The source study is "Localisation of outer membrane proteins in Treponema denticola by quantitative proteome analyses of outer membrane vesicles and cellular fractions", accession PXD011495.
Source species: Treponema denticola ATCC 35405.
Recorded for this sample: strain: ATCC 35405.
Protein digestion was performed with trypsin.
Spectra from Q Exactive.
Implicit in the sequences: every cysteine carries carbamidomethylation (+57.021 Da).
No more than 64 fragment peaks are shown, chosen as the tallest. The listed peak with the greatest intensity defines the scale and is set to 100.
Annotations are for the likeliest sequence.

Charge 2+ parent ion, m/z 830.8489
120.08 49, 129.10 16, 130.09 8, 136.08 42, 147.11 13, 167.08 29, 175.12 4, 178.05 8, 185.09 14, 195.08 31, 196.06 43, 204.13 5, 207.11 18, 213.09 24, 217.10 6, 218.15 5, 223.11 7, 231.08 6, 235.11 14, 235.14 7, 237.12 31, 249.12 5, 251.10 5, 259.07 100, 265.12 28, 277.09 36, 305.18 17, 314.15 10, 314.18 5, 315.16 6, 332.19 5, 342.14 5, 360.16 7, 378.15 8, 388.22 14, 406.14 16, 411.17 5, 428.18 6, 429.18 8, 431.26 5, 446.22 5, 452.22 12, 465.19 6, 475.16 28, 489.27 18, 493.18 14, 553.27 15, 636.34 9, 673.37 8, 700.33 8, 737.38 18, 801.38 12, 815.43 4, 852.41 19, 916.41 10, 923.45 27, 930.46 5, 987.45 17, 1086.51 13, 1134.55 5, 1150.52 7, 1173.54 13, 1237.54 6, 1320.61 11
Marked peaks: 120.08 (F immonium), 129.10 (y1-H2O), 130.09 (y1-NH3), 136.08 (Y immonium), 147.11 (y1), 207.11 (FS-CO internal), 213.09 (b2-CH4SO), 217.10 (FS-H2O internal), 218.15 (y2), 223.11 (SY-CO internal), 235.11 (FS internal), 249.12 (TF internal), 251.10 (SY internal), 259.07 (b2-H2O), 277.09 (b2), 305.18 (y3), 360.16 (b3-CH4SO), 388.22 (y4-CH4SO), 406.14 (b3-H2O), 452.22 (y4), 489.27 (y5-CH4SO), 493.18 (b4-H2O), 553.27 (y5), 636.34 (y6-CH4SO), 700.33 (y6), 737.38 (y7-CH4SO), 801.38 (y7), 852.41 (y8-CH4SO), 916.41 (y8), 923.45 (y9-CH4SO), 987.45 (y9), 1086.51 (y10-CH4SO), 1150.52 (y10), 1173.54 (y11-CH4SO), 1237.54 (y11), 1320.61 (y12-CH4SO)
Putative peptide: EM(ox)FSYADTFTM(ox)SAK
Probability: 0.99
Could also be: n/a
PTMs: oxidation on M2 and oxidation on M11 | Bond coverage: 12 of 13 | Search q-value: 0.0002 | Neutral mass: 1659.683 Da